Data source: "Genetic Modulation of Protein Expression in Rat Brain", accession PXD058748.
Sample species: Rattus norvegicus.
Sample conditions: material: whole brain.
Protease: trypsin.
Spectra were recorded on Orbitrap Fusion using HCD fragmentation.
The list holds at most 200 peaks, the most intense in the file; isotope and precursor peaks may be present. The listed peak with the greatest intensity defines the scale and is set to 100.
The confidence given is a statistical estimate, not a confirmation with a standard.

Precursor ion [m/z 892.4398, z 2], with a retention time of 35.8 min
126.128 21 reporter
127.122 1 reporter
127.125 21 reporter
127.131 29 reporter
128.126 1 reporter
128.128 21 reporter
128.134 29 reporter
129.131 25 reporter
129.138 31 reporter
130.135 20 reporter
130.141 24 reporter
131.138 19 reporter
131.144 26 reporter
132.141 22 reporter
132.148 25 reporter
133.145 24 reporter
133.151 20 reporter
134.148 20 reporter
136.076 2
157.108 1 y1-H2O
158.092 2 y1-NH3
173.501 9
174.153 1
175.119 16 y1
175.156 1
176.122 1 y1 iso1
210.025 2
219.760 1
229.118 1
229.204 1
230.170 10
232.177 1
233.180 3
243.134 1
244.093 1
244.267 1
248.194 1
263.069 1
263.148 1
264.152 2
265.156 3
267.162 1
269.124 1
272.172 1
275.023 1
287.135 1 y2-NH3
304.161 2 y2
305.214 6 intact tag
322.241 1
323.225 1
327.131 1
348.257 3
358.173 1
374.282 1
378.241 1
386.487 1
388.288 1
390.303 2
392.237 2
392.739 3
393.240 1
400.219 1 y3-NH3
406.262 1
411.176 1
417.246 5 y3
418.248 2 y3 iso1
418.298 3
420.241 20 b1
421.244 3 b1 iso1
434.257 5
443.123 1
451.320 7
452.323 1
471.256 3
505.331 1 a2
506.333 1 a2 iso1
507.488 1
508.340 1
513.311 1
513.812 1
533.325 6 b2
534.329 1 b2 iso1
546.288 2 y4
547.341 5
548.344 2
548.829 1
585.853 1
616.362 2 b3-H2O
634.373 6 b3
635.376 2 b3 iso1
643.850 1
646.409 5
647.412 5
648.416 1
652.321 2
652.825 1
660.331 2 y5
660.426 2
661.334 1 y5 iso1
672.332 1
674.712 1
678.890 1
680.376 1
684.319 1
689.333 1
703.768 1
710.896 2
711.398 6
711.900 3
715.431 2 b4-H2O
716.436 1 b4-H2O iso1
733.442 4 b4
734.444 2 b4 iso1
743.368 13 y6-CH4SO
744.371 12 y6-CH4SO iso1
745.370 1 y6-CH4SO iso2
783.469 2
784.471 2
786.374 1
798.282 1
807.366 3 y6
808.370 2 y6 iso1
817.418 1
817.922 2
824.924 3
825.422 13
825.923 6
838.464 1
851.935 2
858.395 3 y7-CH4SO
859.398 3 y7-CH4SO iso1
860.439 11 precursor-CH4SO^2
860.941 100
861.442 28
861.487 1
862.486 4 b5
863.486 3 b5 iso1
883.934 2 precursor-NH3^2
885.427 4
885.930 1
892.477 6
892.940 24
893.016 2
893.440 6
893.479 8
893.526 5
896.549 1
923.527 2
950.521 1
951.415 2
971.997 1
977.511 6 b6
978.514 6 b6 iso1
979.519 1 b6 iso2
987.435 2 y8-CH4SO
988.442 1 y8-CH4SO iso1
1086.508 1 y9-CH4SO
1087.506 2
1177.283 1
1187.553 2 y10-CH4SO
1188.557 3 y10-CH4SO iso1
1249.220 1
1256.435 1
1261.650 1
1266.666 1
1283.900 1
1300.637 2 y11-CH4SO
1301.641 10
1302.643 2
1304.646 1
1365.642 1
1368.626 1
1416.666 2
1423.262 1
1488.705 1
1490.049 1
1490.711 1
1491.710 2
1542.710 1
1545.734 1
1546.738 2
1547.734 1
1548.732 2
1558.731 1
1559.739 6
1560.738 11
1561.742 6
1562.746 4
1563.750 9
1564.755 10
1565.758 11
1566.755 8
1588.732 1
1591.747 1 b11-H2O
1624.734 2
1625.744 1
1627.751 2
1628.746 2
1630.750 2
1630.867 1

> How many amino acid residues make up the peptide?
Its length is 12 residues.

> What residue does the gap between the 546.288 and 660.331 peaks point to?
A difference of 114.043 is observed; it matches asparagine (N), residue mass 114.043.

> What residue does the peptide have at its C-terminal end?
Arginine, written R.

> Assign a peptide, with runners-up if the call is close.
[TMTpro]-DITVEDM[Oxidation]NELER, very strong

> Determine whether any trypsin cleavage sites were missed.
No, none.

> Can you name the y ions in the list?
y1, y2, y3, y4, y5 and y6.